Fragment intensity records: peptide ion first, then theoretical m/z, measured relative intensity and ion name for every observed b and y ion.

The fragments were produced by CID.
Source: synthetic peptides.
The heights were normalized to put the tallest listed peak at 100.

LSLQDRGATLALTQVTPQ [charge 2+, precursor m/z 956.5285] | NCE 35
345.177	22	y(3)
442.266	2	b(4)
444.245	3	y(4)
528.296	1	b(10)++
557.293	2	b(5)
563.814	3	b(11)++
572.304	10	y(5)
620.356	3	b(12)++
670.880	4	b(13)++
673.352	17	y(6)
678.386	4	y(13)++
713.394	9	b(6)
734.910	11	b(14)++
770.416	11	b(7)
784.444	39	b(15)++
786.436	20	y(7)
799.928	8	y(15)++
834.968	100	b(16)++
841.453	20	b(8)
856.471	5	y(16)++
857.473	23	y(8)
883.494	17	b(17)++
942.500	12	b(9)
970.557	3	y(9)
1055.584	49	b(10)
1071.604	8	y(10)
1126.621	47	b(11)
1142.642	3	y(11)
1199.663	2	y(12)
1239.706	46	b(12)
1340.753	26	b(13)
1355.764	5	y(13)
1468.812	17	b(14)
1470.791	8	y(14)
1567.880	55	b(15)
1598.850	1	y(15)
1668.928	77	b(16)
1765.981	1	b(17)

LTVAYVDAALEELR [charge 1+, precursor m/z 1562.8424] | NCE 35
546.288	1	y(4)
548.308	1	b(5)
659.372	1	y(5)
730.409	5	y(6)
801.446	100	y(7)
904.477	1	b(9)
916.473	3	y(8)
1015.542	2	y(9)
1146.604	1	b(11)
1178.605	3	y(10)
1249.642	4	y(11)
1348.711	1	y(12)
1449.758	2	y(13)

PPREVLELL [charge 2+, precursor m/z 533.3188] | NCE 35
195.113	1	b(2)
240.632	1	b(4)++
245.186	9	y(2)
290.166	1	b(5)++
346.708	8	b(6)++
351.214	2	b(3)
374.229	1	y(3)
411.229	57	b(7)++
436.266	1	y(7)++
467.771	100	b(8)++
480.257	2	b(4)
484.792	1	y(8)++
487.313	1	y(4)
579.325	7	b(5)
586.381	1	y(5)
692.409	13	b(6)
715.424	1	y(6)
821.452	45	b(7)
871.525	1	y(7)
934.536	11	b(8)
968.578	4	y(8)